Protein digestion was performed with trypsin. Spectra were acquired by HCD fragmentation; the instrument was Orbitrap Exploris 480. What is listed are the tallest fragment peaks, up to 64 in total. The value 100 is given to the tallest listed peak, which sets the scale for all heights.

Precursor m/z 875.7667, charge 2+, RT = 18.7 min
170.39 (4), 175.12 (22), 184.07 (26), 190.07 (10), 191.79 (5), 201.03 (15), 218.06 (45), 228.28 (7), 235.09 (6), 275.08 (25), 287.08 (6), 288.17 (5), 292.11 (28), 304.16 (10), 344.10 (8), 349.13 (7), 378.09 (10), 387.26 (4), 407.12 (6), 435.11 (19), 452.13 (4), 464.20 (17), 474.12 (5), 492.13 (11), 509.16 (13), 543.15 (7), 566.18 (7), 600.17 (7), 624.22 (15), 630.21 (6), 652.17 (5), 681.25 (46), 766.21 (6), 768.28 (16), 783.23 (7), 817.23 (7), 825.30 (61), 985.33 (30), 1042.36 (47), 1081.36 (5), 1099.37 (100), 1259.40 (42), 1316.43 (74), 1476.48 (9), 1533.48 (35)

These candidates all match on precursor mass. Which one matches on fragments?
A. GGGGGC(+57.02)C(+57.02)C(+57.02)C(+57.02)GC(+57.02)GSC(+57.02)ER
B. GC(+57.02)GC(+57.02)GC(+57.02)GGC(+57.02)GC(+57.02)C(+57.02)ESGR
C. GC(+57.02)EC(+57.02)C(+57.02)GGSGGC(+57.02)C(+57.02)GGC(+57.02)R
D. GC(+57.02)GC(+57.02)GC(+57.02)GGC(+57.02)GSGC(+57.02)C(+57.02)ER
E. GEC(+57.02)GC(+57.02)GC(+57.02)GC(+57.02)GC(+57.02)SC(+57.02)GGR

D = GC(+57.02)GC(+57.02)GC(+57.02)GGC(+57.02)GSGC(+57.02)C(+57.02)ER. b and y ions that find a matching peak: 7 for A, 17 for B, 3 for C, 20 for D and 1 for E.

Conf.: very high
Labelled peaks: y1 at 175.12; a2 at 190.07; b2 at 218.06; b3 at 275.08; y2 at 304.16; a4 at 407.12; b4 at 435.11; y3 at 464.20; b5-H2O at 474.12; b5 at 492.13; y4 at 624.22; y11++ at 630.21; b6 at 652.17; y5 at 681.25; b8 at 766.21; y6 at 768.28; y7 at 825.30; y8 at 985.33; y9 at 1042.36; y10-H2O at 1081.36; y10 at 1099.37; y11 at 1259.40; y12 at 1316.43; y14 at 1533.48